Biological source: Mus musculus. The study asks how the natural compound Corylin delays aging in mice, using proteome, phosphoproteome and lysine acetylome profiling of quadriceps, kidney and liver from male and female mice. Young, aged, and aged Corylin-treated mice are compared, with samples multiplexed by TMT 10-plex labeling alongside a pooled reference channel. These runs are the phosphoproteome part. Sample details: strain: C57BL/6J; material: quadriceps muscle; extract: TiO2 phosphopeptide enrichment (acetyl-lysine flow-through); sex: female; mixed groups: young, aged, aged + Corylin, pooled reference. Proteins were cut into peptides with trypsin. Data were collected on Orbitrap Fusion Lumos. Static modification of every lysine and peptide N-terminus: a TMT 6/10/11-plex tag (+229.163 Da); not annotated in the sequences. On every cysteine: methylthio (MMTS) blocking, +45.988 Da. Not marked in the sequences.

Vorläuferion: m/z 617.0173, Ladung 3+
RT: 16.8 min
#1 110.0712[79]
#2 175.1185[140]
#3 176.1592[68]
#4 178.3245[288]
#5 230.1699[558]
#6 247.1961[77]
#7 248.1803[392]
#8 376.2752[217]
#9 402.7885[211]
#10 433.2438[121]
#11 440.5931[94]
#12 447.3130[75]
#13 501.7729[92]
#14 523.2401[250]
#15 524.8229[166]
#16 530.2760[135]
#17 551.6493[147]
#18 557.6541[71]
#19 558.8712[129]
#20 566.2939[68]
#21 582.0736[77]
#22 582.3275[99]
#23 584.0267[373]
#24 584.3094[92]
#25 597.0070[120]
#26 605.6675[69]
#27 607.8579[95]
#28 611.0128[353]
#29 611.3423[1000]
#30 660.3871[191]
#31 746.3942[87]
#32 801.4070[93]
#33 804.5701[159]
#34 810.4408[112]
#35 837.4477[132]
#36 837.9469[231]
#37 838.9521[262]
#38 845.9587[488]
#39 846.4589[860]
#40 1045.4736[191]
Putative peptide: NADRDEDKAK (firm)
Modified residues: only the fixed ones
Chemical formula: C69[13C]12H136N19[15N]3O26
Monoisotopic mass: 1848.0310 Da
Share of listed intensity explained: 44%
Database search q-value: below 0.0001
Order not fixed by the main ion series: N1-D3, R4-D5, E6-D7
Peak identities: y1 376.28 | y2 447.31 | y3 804.57 | y3++ 402.79 | y5++ 524.82 | y7++ 660.39 | y7+++ 440.59 | b3 530.28 | b5 801.41 | b7 1045.47 | b7++ 523.24 | parent-H2O+++ 611.01 | parent-NH3+++ 611.34 | intact tag 230.17